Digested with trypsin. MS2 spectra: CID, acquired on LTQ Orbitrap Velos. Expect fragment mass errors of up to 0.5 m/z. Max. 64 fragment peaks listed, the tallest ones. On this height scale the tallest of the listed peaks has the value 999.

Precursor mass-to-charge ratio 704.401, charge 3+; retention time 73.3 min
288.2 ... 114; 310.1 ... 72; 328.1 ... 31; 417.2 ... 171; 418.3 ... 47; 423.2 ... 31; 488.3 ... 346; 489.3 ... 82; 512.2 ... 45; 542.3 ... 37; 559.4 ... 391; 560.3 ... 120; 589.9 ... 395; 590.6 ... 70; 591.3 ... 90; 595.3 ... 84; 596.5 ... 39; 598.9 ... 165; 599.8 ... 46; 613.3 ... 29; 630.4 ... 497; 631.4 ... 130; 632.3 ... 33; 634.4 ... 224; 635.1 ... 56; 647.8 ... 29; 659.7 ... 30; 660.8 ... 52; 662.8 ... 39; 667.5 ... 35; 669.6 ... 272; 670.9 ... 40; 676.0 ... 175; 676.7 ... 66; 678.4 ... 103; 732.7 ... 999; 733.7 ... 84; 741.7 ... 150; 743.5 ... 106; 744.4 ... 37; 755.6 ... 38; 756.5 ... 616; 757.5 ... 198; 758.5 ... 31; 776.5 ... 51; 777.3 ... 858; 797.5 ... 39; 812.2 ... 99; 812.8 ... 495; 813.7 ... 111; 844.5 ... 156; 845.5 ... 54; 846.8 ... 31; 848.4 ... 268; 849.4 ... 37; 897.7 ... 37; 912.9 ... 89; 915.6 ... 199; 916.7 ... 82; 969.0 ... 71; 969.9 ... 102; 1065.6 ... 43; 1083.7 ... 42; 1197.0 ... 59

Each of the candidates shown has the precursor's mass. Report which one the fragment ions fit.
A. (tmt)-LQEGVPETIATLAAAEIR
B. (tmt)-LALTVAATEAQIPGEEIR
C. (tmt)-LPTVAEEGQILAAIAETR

Option: A; peptide: (tmt)-LQEGVPETIATLAAAEIR.

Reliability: 0.99
Labelled peaks:
- 288.2: y2
- 417.2: y3
- 418.3: y3 iso1
- 488.3: y4
- 489.3: y4 iso1
- 559.4: y5
- 560.3: y5 iso1
- 589.9: b9-H2O²⁺
- 598.9: b9²⁺
- 630.4: y6
- 631.4: y6 iso1
- 634.4: b10²⁺
- 669.6: y13-H2O²⁺
- 676.0: b11-H2O²⁺
- 678.4: y13²⁺
- 732.7: b12-H2O²⁺
- 741.7: b12²⁺
- 743.5: y7
- 744.4: y7 iso1
- 756.5: b5 or y15²⁺
- 777.3: b13²⁺
- 812.8: b14²⁺
- 844.5: y8
- 845.5: y8 iso1
- 848.4: b15²⁺
- 912.9: b16²⁺
- 915.6: y9
- 916.7: y9 iso1
- 969.0: b17²⁺
- 1065.6: b8-H2O
- 1083.7: b8